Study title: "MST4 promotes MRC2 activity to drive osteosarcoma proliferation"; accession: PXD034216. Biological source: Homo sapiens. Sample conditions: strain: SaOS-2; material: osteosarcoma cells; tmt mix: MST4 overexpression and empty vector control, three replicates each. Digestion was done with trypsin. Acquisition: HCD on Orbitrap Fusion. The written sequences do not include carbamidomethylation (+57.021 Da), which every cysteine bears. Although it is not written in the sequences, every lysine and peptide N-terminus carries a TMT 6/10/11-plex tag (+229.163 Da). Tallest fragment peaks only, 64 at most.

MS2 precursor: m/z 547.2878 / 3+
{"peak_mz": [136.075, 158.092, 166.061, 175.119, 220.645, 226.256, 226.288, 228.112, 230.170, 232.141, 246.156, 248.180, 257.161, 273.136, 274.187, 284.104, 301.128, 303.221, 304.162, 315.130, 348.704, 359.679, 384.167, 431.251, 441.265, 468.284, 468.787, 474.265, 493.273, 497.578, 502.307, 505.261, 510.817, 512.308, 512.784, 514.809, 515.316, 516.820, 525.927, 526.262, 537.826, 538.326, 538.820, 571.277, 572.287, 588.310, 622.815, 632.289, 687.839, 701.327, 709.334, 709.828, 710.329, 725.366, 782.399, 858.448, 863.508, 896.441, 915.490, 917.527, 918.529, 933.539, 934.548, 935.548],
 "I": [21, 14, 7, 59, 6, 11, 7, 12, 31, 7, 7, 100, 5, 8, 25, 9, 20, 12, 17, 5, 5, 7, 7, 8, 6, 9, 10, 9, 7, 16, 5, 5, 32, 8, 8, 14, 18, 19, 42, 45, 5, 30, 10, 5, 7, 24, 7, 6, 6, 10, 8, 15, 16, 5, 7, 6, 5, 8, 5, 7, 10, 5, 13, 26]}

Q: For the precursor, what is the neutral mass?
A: 1638.842 Da, from (m/z − 1.00728) × 3.

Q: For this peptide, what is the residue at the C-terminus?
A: The residue is arginine (R).

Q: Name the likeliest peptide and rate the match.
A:
  YHTINGHNAEVR: 99%

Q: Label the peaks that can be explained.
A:
175.119 y1+
274.187 y2+
474.265 y4+
588.310 y5+
725.366 y6+
782.399 y7+
896.441 y8+
505.261 y9++
915.490 b6+
158.092 y1-NH3+
257.161 y2-NH3+
571.277 y5-NH3+
315.130 int(NAE)
136.075 imm Y
230.170 whole tag

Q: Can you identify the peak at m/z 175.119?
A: The peak at m/z 175.119 is assigned to y1+, which represents the last residue (R), charge 1+.

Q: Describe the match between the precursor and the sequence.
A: Calculation gives m/z 547.2883, hence an error of -0.8 ppm.

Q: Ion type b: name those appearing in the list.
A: b6.

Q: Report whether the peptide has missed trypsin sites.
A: Missed cleavages: none.